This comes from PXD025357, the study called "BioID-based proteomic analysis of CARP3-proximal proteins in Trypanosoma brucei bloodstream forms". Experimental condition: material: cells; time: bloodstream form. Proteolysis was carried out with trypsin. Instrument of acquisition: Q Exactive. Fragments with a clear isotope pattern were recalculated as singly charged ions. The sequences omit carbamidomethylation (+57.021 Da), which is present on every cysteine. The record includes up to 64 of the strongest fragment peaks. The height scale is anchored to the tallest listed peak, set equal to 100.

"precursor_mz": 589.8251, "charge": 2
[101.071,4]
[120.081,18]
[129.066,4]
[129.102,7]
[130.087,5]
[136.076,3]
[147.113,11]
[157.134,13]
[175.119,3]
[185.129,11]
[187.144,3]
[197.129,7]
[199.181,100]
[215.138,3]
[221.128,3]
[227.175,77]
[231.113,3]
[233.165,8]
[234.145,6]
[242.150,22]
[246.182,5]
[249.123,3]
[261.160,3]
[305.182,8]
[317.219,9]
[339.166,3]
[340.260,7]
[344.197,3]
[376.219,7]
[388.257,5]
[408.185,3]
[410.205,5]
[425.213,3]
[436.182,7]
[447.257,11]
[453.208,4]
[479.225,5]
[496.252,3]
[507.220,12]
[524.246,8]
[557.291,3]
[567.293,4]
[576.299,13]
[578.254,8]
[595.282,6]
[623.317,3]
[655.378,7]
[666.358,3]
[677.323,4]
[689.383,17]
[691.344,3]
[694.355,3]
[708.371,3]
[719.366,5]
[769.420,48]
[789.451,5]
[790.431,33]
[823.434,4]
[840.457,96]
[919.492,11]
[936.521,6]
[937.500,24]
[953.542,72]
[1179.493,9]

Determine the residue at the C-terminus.
Lysine (K).

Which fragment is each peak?
101.071 is a2, 120.081 is F immonium, 129.066 is b2, 129.102 is y1-H2O, 130.087 is y1-NH3, 147.113 is y1, 234.145 is y2, 242.150 is b3, 305.182 is y3, 376.219 is y4, 447.257 is y5, 576.299 is y6, 689.383 is y7, 790.431 is y8, 919.492 is y9-H2O, 937.500 is y9

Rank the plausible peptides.
GALFTLQ[Deamidated]AAASK
Probability: 99%

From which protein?
Variant surface glycoprotein MITAT 1.2 (P26332), residues 53 to 64.